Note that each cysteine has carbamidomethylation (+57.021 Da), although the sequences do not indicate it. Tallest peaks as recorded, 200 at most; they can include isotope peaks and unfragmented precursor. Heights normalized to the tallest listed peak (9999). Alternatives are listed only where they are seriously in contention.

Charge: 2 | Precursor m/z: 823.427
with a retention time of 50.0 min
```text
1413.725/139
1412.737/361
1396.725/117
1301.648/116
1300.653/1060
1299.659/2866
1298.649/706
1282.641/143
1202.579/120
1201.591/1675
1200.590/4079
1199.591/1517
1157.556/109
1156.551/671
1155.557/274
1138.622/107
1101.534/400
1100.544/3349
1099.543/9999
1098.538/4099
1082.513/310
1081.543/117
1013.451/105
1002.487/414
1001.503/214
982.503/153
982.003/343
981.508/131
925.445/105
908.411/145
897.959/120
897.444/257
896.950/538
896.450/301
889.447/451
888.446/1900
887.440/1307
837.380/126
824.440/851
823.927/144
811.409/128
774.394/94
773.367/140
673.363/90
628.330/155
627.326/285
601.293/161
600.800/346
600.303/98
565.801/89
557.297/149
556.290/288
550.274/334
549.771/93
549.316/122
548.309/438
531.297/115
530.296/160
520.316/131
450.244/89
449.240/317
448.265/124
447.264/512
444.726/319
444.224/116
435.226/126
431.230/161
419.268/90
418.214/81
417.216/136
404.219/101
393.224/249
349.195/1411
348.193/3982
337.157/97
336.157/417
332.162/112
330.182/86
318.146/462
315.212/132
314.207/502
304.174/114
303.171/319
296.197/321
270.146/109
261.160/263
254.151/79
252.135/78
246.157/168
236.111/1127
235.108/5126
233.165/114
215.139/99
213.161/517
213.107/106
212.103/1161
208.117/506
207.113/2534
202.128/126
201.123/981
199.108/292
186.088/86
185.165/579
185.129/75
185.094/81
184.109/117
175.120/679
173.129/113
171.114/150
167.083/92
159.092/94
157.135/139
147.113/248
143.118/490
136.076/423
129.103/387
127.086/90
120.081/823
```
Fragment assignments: 175.120 is y1, 246.157 is y2, 393.224 is y3, 556.290 is y4, 627.326 is y5, 887.440 is y7, 444.224 is y7++, 1001.503 is y8, 1098.538 is y9, 549.771 is y9++, 1199.591 is y10, 600.303 is y10++, 1298.649 is y11, 235.108 is b2, 348.193 is b3, 447.264 is b4, 548.309 is b5, 773.367 is y6-NH3, 330.182 is b3-H2O, 530.296 is b5-H2O, 1002.487 is b9-NH3, 207.113 is a2, 419.268 is a4, 520.316 is a5, 171.114 is int(TP-CO), 173.129 is int(VT-CO), 184.109 is int(PN-CO), 185.165 is int(IV-CO), 199.108 is int(TP), 201.123 is int(VT), 212.103 is int(PN), 213.161 is int(IV), 233.165 is int(FI-CO), 261.160 is int(FI), 296.197 is int(IVT-H2O), 314.207 is int(IVT), 332.162 is int(PYA), 120.081 is F immonium, 136.076 is Y immonium, 202.128 is int(VT) 13C, 208.117 is a2 13C, 213.107 is int(PN) 13C, 236.111 is b2 13C, 315.212 is int(IVT) 13C, 349.195 is b3 13C, 448.265 is b4 13C, 531.297 is b5-H2O 13C, 549.316 is b5 13C, 557.297 is y4 13C, 628.330 is y5 13C
Best match: SFIVTPNPYAYFAR (confidence 0.99)
Mods: none
Molecular formula: C80H112N18O20
Monoisotopic mass: 1644.8300 Da
Matched intensity: 47%
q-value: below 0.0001
Source protein: UDP-3-O-acylglucosamine N-acyltransferase (lpxD, A0A119MMQ1)
Residues whose order the peaks leave open: S1-F2, P8-Y9

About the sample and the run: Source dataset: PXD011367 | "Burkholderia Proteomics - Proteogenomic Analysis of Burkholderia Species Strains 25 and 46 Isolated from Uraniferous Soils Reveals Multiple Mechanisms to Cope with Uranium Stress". Species sampled: Burkholderia sp. H5.7(2011). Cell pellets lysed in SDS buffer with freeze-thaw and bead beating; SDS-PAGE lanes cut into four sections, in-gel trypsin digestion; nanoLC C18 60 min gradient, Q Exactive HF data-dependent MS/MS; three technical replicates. Conditions of this sample: strain: SRS-46; genome: SAMN08567954; material: cells; treatment: untreated (no uranium); dose: 0 µM uranium; time: 1 day; medium: 4 M medium with 0.04% yeast extract. The enzyme used for digestion was trypsin.